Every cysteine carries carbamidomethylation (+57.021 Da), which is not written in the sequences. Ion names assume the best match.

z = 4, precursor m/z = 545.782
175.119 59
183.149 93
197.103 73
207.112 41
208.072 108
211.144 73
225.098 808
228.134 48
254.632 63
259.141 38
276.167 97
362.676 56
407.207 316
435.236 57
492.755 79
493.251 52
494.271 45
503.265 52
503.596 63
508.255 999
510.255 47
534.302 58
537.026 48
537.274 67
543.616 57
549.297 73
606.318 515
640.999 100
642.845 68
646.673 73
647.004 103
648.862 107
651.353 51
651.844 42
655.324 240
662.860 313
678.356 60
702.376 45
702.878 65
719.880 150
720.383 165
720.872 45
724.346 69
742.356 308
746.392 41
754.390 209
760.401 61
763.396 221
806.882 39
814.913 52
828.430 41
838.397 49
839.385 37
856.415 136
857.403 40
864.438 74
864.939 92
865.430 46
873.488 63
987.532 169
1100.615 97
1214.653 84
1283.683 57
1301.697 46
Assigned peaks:
175.119 → y1
276.167 → y2
407.207 → y3
508.255 → y4
254.632 → y4²⁺
655.324 → y5
742.356 → y6
225.098 → b2
435.236 → b4
534.302 → b5
492.755 → b9²⁺
549.297 → b10²⁺
606.318 → b11²⁺
662.860 → b12²⁺
719.880 → b13²⁺
763.396 → b14²⁺
259.141 → y2-NH3
724.346 → y6-H2O
362.676 → y6-H2O²⁺
864.438 → y15-H2O²⁺
754.390 → b14-H2O²⁺
197.103 → a2
183.149 → PI-CO internal
211.144 → PI internal
228.134 → VQ internal
493.251 → QHIN internal
720.383 → b13²⁺ 13C
864.939 → y15-H2O²⁺ 13C
Peptide: SHPIVQGQHININSFTMTR
Match probability: 99%
Mods: none; Theoretical neutral mass: 2179.0957 Da; Matched intensity: 70%; Cleavages seen: 13 of 18; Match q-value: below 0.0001; Observed mass: 2179.099 Da

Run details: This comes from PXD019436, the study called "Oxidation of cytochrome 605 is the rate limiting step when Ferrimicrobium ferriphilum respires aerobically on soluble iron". The analysed material came from Ferrimicrobium acidiphilum DSM 19497. Experimental condition: strain: DSM 19497; material: cells. Proteins were subjected to digestion with trypsin. Fragmentation was carried out by HCD, with Orbitrap Fusion as the instrument.